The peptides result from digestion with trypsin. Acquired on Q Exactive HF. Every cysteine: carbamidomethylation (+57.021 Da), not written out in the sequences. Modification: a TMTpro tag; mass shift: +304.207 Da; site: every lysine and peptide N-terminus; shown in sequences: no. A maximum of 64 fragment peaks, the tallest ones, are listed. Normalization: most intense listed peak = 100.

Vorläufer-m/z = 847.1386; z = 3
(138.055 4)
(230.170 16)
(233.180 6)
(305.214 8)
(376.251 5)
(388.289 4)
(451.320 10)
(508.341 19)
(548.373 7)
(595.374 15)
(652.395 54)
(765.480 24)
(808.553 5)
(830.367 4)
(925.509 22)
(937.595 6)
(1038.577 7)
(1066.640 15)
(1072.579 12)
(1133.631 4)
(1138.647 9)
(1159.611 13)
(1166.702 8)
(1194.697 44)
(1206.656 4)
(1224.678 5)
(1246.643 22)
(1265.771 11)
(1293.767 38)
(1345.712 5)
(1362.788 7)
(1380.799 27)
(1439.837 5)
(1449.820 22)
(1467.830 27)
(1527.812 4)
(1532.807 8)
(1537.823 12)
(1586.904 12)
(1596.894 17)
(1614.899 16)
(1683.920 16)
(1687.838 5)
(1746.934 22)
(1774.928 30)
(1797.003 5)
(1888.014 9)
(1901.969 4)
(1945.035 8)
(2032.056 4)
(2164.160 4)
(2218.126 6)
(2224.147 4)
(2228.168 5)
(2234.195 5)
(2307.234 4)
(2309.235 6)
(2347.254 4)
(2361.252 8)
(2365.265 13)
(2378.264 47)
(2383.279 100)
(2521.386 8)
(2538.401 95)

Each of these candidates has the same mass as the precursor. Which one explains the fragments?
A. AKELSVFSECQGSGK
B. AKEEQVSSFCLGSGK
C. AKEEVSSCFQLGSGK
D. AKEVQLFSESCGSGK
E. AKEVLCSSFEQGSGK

Answer: B, AKEEQVSSFCLGSGK. Counting the matched b and y ions gives 11 for A, 24 for B, 14 for C, 11 for D and 11 for E.

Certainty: 0.99
Peak annotations: {"305.214": "cleaved tag", "376.251": "b1+", "451.320": "y1+", "508.341": "y2+", "595.374": "y3+", "652.395": "y4+", "765.480": "y5+", "808.553": "b2+", "925.509": "y6+", "937.595": "b3+", "1066.640": "b4+", "1072.579": "y7+", "1159.611": "y8+", "1166.702": "a5+", "1194.697": "b5+", "1246.643": "y9+", "1265.771": "a6+", "1293.767": "b6+", "1345.712": "y10+", "1362.788": "b7-H2O+", "1380.799": "b7+", "1439.837": "a8+", "1449.820": "b8-H2O+", "1467.830": "b8+", "1586.904": "a9+", "1596.894": "b9-H2O+", "1614.899": "b9+", "1746.934": "a10+", "1774.928": "b10+", "1888.014": "b11+", "1945.035": "b12+", "2032.056": "b13+", "2164.160": "y14+"}